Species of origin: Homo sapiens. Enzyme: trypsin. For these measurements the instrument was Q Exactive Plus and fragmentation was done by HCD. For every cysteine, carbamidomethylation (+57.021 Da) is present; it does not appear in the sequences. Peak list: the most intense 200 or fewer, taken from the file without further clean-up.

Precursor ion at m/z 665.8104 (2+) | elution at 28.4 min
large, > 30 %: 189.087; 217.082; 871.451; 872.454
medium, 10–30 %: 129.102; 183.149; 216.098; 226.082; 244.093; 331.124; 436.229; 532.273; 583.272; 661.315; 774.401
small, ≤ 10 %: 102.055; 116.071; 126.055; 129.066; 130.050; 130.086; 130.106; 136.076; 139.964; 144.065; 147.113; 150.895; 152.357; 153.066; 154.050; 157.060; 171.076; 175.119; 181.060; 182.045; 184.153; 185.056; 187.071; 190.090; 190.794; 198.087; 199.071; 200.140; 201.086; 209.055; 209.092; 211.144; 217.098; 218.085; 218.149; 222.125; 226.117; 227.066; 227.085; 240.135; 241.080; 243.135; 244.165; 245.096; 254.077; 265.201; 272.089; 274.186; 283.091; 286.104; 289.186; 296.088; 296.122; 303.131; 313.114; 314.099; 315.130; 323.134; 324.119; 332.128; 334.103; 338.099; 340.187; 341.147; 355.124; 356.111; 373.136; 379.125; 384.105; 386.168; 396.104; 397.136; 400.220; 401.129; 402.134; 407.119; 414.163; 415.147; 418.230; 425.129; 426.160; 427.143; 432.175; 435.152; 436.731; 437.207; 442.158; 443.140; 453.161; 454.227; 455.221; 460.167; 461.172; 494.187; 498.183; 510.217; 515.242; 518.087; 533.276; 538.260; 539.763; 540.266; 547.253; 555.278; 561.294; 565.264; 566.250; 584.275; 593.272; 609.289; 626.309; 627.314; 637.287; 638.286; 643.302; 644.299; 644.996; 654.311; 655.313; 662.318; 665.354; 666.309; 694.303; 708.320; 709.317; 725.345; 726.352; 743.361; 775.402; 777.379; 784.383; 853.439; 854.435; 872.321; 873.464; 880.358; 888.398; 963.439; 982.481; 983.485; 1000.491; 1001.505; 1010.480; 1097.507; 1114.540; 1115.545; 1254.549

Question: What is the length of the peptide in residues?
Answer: Number of residues: 12.

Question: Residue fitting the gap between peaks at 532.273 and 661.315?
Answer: Spacing 129.042 -> glutamate (E), residue mass 129.043.

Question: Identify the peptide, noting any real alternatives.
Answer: {"SENEPIENEAAK": "99%"}

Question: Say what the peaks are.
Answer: 871.451 y8, 217.082 b2, 189.087 a2, 872.454 y8 iso1, 244.093 EN internal, 226.082 EN-18 internal, 661.315 y6, 532.273 y5, 331.124 b3, 216.098 EN-28 internal, 436.229 y8(2+), 774.401 y7, 183.149 PI-28 internal, 583.272 PIENE internal, 129.102 y1-18, 460.167 b4, 654.311 PIENEA internal, 102.055 Imm-E, 147.113 y1, 199.071 b2-18, 340.187 EPI internal, 289.186 y3, 1114.540 y10, 436.731 y8(2+) iso1, 218.149 y2, 418.230 y4, 443.140 b4-17, 662.318 y6 iso1, 454.227 NEPI internal, 313.114 b3-18, 643.302 y6-18, 1000.491 y9, 873.464 y8 iso2, 1115.545 y10 iso1, 432.175 a4, 211.144 PI internal, 373.136 ENE internal, 775.402 y7 iso1, 130.086 y1-17, 982.481 y9-18, 315.130 NEA internal, 355.124 ENE-18 internal, 584.275 PIENE internal iso1, 533.276 y5 iso1, 853.439 y8-18, 303.131 a3, 1097.507 y10-17, 245.096 EN internal iso1, 655.313 PIENEA internal iso1, 442.158 b4-18, 386.168 NEAA internal, 644.299 y6-18 iso1, 314.099 b3-17, 218.085 b2 iso1, 400.220 y4-18, 983.485 y9-18 iso1, 190.090 a2 iso1, 332.128 b3 iso1, 323.134 NEP-18 internal, 461.172 b4 iso1, 227.085 EN-18 internal iso1, 201.086 EA internal, 341.147 NEP internal, 200.140 y2-18, 515.242 y5-17, 130.106 y1-18 iso1, 184.153 PI-28 internal iso1, 243.135 IE internal